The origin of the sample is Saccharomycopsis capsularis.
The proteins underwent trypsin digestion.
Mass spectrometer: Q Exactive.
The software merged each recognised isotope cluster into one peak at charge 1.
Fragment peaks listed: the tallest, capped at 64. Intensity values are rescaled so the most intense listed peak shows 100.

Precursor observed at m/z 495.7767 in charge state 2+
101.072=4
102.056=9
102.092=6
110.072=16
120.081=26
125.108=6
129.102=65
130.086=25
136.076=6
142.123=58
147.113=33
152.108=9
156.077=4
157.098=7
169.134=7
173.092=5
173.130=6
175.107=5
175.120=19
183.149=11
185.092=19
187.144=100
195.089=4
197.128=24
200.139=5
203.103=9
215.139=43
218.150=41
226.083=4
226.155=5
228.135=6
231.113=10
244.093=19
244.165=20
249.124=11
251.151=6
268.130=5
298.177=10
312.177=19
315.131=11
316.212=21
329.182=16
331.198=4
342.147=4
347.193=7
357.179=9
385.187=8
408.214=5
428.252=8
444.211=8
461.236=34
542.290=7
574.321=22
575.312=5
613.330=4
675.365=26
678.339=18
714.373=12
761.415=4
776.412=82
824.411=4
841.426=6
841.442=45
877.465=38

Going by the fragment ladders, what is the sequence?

Precursor: m/z 495.7767; charge: 2+; neutral mass: 989.539 Da.

With water plus a proton (19.018) as the starting point, the y ladder from the C-terminus reads:
y1 147.113: +128.095 = K
y2 218.150: +71.037 = A
y3 347.193: +129.043 = E
y4 461.236: +114.043 = N
y5 574.321: +113.085 = L/I
y6 675.365: +101.044 = T
y7 776.412: +101.047 = T
y8 877.465: +101.053 = T
Last y -> MH+ (whole peptide): 113.08 = L/I

It matches ITTTINEAK, which is 989.539 Da by calculation. The steps do not tell L from I, so the letters chosen there are not shown by the ladders.

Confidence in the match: 0.99
Peak annotations: 147.11: y1, 218.15: y2, 347.19: y3, 461.24: y4, 574.32: y5, 675.37: y6, 776.41: y7, 877.47: y8, 215.14: b2, 129.10: y1-H2O, 130.09: y1-NH3, 200.14: y2-H2O, 329.18: y3-H2O, 444.21: y4-NH3, 197.13: b2-H2O, 298.18: b3-H2O, 187.14: a2, 175.11: int TT-CO, 185.09: int TT-H2O, 203.10: int TT, 226.08: int NE-H2O, 228.14: int IN, 244.09: int NE, 315.13: int NEA, 357.18: int INE, 102.06: E immonium